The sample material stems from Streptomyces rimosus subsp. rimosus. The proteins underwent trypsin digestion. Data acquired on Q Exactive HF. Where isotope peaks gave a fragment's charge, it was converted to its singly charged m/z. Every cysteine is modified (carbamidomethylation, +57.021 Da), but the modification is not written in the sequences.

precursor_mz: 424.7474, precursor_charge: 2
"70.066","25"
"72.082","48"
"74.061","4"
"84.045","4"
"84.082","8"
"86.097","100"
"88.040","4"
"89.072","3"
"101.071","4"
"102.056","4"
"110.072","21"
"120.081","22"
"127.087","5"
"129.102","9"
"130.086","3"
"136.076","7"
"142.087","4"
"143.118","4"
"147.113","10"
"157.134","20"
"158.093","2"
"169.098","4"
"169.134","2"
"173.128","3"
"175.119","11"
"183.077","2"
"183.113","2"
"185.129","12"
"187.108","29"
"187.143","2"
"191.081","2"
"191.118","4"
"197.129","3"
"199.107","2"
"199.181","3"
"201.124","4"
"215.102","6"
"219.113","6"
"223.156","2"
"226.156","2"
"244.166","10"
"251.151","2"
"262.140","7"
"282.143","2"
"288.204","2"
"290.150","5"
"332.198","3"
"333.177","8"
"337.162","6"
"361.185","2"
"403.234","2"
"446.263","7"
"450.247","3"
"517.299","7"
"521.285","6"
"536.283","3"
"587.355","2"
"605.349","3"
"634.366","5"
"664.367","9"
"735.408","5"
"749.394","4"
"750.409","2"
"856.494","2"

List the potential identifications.
LAFALADK
Conf.: secure, 99%

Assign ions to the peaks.
84.082 is imm K-NH3 | 86.097 is imm L/I | 88.040 is imm D | 120.081 is imm F | 129.102 is y(1)-H2O | 130.086 is y(1)-NH3 | 147.113 is y(1) | 157.134 is a(2) | 185.129 is b(2) | 191.118 is internal AF-CO | 219.113 is internal AF | 262.140 is y(2) | 290.150 is internal AFA | 332.198 is b(3) | 333.177 is y(3) | 403.234 is b(4) | 446.263 is y(4) | 517.299 is y(5) | 587.355 is b(6) | 664.367 is y(6) | 735.408 is y(7)

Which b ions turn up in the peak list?
b2, b3, b4 and b6.